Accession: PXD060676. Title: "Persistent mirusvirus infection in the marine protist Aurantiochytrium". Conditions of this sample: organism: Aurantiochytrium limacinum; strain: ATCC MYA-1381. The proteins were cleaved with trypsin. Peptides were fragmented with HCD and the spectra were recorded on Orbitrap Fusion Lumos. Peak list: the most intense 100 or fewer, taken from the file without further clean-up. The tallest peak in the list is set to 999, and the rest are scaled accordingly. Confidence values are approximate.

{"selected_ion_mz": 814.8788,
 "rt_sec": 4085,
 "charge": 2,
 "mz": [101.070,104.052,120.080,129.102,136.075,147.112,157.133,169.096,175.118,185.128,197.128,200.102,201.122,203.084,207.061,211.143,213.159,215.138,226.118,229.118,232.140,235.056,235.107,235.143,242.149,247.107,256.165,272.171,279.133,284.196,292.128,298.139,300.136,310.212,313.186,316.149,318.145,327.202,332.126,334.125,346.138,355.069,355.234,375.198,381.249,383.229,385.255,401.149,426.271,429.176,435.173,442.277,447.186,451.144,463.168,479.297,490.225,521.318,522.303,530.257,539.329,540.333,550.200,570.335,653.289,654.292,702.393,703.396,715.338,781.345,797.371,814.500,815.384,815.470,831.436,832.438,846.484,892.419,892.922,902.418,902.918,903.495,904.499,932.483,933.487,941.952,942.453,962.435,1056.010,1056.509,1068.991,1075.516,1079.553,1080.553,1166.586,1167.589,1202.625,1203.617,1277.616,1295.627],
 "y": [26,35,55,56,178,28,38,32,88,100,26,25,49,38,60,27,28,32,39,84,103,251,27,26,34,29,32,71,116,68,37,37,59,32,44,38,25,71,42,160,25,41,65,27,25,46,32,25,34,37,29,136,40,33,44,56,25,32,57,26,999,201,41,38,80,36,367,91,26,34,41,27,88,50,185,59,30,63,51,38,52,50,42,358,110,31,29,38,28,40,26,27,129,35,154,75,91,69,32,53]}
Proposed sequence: MCVESFTEYPPLGR
Est. probability: 0.99
Monoisotopic mass: 1627.7375 Da; Explained intensity: 62%; Bond coverage: 11 of 13; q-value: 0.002; Stretches of unproven order: M1-C2, P11-L12
Identified fragments:
M immonium	104.052
F immonium	120.080
Y immonium	136.075
y1+	175.118
VE-CO internal	201.122
CV internal	203.084
a2+	207.061
PL internal	211.143
VE internal	229.118
y2+	232.140
b2+	235.056
SF internal	235.107
VES-H2O internal	298.139
VES internal	316.149
CVE internal	332.126
b3+	334.125
a4+	435.173
y4+	442.277
b4+	463.168
y5-NH3+	522.303
y5+	539.329
y5+ 13C	540.333
b5+	550.200
y6+	702.393
y6+ 13C	703.396
y7+	831.436
y7+ 13C	832.438
y8+	932.483
y8+ 13C	933.487
y9+	1079.553
y9+ 13C	1080.553
y10+	1166.586
y10+ 13C	1167.589
y11-H2O+	1277.616
y11+	1295.627